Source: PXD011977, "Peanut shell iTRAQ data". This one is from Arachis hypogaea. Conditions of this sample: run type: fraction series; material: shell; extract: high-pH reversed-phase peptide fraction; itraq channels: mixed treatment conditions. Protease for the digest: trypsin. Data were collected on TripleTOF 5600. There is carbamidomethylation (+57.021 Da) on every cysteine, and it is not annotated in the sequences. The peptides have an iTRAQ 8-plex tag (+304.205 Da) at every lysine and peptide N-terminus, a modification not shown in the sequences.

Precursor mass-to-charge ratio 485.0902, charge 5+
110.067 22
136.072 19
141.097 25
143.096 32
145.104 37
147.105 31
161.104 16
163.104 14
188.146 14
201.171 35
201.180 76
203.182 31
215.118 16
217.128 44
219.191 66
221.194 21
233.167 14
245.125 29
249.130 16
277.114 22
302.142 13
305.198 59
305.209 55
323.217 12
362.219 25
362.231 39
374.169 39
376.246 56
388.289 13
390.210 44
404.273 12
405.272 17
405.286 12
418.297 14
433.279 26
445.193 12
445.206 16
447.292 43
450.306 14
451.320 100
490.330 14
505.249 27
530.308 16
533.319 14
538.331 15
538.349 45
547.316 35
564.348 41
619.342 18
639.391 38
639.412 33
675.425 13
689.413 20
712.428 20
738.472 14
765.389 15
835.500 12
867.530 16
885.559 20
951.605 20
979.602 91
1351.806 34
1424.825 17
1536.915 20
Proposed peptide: GANKPFEAIFVTSK (secure, 99%)
Modified residues: only the fixed ones | Precursor mass error: -2.0 ppm | Share of listed intensity explained: 28% | Bonds covered: 9 of 13 | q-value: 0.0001 | Protein: acylaminoacyl-peptidase (Ahy_B02g060597, A0A445AJ02) | Residues: 517-530 | Organism: Arachis hypogaea | Measured neutral mass: 2420.415 Da | Residues the ladder does not order: P5-I9
Interpreted peaks: y1 451.320; y2 538.349; y3 639.391; y4 738.472; b1 362.231; b2 433.279; b3 547.316; b4 979.602; b9 1536.915; y5-H2O 867.530; y10-H2O 1424.825; a2 405.272; int(PFE) 374.169; int(PFEA) 445.206